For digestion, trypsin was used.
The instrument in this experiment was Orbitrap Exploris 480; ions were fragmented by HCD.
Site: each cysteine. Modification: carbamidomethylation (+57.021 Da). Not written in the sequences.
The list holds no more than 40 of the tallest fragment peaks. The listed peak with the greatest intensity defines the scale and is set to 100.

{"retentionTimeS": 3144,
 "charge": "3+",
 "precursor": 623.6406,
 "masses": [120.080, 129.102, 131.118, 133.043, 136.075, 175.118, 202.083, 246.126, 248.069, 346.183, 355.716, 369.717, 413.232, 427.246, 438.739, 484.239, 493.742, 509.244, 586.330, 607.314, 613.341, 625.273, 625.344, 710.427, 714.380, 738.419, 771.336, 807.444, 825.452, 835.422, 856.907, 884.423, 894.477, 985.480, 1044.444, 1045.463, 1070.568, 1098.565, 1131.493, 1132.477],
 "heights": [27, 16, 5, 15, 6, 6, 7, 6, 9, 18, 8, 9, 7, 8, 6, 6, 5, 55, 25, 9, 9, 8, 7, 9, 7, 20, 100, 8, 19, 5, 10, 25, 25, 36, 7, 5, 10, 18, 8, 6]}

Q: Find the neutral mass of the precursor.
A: 1867.900 Da, i.e. (m/z − 1.00728) × 3.

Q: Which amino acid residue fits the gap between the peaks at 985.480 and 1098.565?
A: Gap of 113.085 observed, consistent with residue mass 113.084 for leucine or isoleucine (L/I).

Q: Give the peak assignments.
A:
175.118 → y1 +R
346.183 → y3 +GN
509.244 → y4 +Y
771.336 → y6 +FD
884.423 → y7 +I
1044.444 → y8 +C
1131.493 → y9 +S
856.907 → y14++
427.246 → b4
625.344 → b6 +PT
738.419 → b7 +I
369.717 → b7++
825.452 → b8 +S
413.232 → b8++
985.480 → b9 +C
1098.565 → b10 +I
807.444 → b8-H2O
484.239 → b9-H2O++
129.102 → a2
710.427 → a7
1070.568 → a10
248.069 → internal SC
120.080 → immonium F
133.043 → immonium C(cam)
136.075 → immonium Y

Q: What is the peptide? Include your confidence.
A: GVNRPTISCIFDYGNR, probability 0.99

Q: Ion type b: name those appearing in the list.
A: b4, b6, b7, b8, b9 and b10.

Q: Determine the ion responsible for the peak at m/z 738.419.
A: m/z 738.419 is labelled b7, which refers to the first 7 residues (GVNRPTI), charge 1+.